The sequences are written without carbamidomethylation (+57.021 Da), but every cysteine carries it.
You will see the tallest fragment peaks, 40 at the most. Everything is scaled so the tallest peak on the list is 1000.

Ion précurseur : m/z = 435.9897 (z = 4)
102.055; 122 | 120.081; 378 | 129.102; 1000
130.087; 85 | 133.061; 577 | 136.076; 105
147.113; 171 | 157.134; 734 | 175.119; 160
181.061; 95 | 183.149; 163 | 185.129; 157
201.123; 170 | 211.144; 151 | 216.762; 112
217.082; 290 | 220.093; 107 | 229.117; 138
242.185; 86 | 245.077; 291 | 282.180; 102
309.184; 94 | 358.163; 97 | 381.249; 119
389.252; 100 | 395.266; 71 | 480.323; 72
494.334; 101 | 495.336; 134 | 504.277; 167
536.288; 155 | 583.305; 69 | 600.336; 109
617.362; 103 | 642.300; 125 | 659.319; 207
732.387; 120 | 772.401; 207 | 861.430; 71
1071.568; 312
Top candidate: ALDEIKPLEDLN(deam)NKK
Probability correct: 0.95
Modified residues: deamidation on N12
Elemental formula: C76H129N19O27
Calculated mass: 1739.9305 Da
Precursor error: -0.5 ppm
Matched intensity: 47%
Cleavages seen: 9 of 14
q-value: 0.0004
Protein: Sodium channel protein type 2 subunit alpha (SCN2A, Q99250)
Protein's organism: Homo sapiens
Fragment annotation:
imm. E 102.055
y1-H2O 129.102
y1-NH3 130.087
y1 147.113
a2 157.134
b2 185.129
y5^2+ 309.184
LDE internal 358.163
y3 389.252
y4 504.277
y9^2+ 536.288
y10^2+ 600.336
y5 617.362
y6 732.387
y7 861.430
y9 1071.568

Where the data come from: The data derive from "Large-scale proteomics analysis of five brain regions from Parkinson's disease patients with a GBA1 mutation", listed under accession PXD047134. Organism(s): Homo sapiens. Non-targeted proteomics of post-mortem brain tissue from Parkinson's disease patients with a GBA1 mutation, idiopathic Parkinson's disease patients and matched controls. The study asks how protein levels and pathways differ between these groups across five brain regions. Experimental condition: material: brain tissue; clinical group: idiopathic Parkinson's disease. Digestion enzyme: trypsin. MS2 spectra: HCD, acquired on Q Exactive HF.